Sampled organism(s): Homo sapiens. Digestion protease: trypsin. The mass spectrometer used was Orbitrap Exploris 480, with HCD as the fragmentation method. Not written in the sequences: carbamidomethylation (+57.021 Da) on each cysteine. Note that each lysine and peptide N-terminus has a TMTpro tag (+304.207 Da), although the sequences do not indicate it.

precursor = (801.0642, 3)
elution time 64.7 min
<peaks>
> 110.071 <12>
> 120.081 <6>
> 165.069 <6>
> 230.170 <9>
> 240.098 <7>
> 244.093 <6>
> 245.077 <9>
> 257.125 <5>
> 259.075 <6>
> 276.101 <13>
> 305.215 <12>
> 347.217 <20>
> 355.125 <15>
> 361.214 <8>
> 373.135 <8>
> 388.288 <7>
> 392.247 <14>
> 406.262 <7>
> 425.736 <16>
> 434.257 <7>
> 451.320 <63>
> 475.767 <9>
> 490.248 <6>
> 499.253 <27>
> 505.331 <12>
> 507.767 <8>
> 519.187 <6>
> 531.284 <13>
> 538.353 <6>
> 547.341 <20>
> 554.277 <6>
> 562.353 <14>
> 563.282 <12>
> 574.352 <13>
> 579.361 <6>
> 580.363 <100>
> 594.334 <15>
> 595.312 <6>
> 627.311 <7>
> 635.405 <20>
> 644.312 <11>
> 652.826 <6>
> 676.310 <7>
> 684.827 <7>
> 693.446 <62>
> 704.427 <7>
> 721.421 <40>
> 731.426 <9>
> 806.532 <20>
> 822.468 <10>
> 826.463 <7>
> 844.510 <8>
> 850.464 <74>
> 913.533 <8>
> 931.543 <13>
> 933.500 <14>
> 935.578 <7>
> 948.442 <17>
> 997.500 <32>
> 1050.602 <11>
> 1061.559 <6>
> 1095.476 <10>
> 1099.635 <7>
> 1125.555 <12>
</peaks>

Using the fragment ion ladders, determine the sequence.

The precursor's neutral mass is 2400.171 Da, given m/z 801.0642 and charge 3+.

For the y series, read from the C-terminus and start from water plus a proton (19.018):
y1 451.320: +432.302 = K(+304.21)
y2 580.363: +129.043 = E
y3 693.446: +113.083 = L/I
y4 806.532: +113.086 = L/I
y5 935.578: +129.046 = E
y6 1050.602: +115.024 = D
The gap from the last y ion to the whole peptide (MH+) is 1350.58, which corresponds to a gap that this step does not resolve

b ions, from the N-terminus, starting at a proton (1.007):
b1 392.247: +391.240 = S with the terminal +304.21
b2 505.331: +113.084 = L/I
b ion 948.442: +443.111 = a gap that this step does not resolve
b ion 1095.476: +147.034 = M(+15.99)

The complement of y 1050.602 lies 256.11 from b 1095.476: a gap consistent with Q + Q

So far the sequence reads SL{443.111}M[+15.9949]{256.11}DELLEK, with masses in place of the unread parts. Read L as L or I.

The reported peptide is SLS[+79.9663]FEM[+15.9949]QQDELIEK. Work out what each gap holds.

Gap 443.111 -> S[+79.9663]FE (443.109)
Gap 256.11 -> QQ (256.117)
Its calculated mass is 2400.178 Da, and the precursor gives 2400.171.

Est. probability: 99%
Assignments:
* 120.08 = Imm-F
* 244.09 = QD internal
* 245.08 = DE internal
* 257.13 = QQ internal
* 276.10 = M[+15.9949]Q internal
* 305.22 = tag ion
* 355.13 = QDE-H2O internal
* 373.14 = QDE internal
* 392.25 = b1
* 451.32 = y1
* 505.33 = b2
* 519.19 = M[+15.9949]QQD internal
* 562.35 = y2-H2O
* 574.35 = b3-H3PO4
* 580.36 = y2
* 693.45 = y3
* 721.42 = b4-H3PO4
* 806.53 = y4
* 850.46 = b5-H3PO4
* 935.58 = y5
* 948.44 = b5
* 997.50 = b6-H3PO4
* 1050.60 = y6
* 1095.48 = b6
* 1125.56 = b7-H3PO4